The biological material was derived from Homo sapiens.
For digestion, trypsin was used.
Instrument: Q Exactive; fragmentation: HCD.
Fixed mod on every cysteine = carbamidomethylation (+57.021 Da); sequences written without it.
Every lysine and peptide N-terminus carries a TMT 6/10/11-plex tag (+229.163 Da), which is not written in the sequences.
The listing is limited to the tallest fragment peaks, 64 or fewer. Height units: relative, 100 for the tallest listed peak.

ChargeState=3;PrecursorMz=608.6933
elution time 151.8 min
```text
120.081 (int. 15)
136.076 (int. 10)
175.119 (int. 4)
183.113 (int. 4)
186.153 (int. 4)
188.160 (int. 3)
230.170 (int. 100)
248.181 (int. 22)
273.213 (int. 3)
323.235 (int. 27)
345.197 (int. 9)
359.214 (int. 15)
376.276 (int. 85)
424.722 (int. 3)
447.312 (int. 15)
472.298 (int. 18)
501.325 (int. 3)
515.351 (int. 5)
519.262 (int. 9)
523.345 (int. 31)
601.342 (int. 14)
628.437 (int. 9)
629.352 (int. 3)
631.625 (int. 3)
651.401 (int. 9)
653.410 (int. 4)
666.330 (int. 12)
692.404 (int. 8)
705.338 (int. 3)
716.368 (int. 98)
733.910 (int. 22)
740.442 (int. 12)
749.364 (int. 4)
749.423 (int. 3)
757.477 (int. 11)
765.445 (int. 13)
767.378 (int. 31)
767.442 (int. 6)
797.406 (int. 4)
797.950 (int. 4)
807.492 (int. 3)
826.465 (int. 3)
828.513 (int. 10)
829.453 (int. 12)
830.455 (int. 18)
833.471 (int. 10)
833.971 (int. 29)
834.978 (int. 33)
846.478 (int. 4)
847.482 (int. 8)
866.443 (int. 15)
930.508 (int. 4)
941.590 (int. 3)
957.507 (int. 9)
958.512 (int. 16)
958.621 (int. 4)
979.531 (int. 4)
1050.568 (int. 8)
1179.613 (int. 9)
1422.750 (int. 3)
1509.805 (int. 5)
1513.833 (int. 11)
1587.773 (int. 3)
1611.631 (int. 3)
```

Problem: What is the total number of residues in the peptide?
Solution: Number of residues: 12.

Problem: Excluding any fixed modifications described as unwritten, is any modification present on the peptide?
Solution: No, none.

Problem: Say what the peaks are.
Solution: 120.081 (imm(F)); 230.170 (intact tag); 323.235 (y3++); 345.197 (b1); 376.276 (y1); 515.351 (y2-NH3); 519.262 (b3); 628.437 (y3-NH3); 653.410 (y9++); 666.330 (b4); 740.442 (y11++); 749.364 (b5-H2O); 757.477 (y4-NH3); 767.378 (b5); 828.513 (y5-NH3); 866.443 (b6); 958.621 (y6); 979.531 (b7); 1050.568 (b8); 1179.613 (b9)

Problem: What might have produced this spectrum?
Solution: DSSFTVLAELRK (secure, 99%)

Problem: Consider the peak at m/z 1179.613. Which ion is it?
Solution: The ion observed at m/z 1179.613 is b9. It represents the first 9 residues (DSSFTVLAE), charge 1+.

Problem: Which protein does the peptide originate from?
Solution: Mucin-5B (MUC5B, Q9HC84), residues 457 to 468.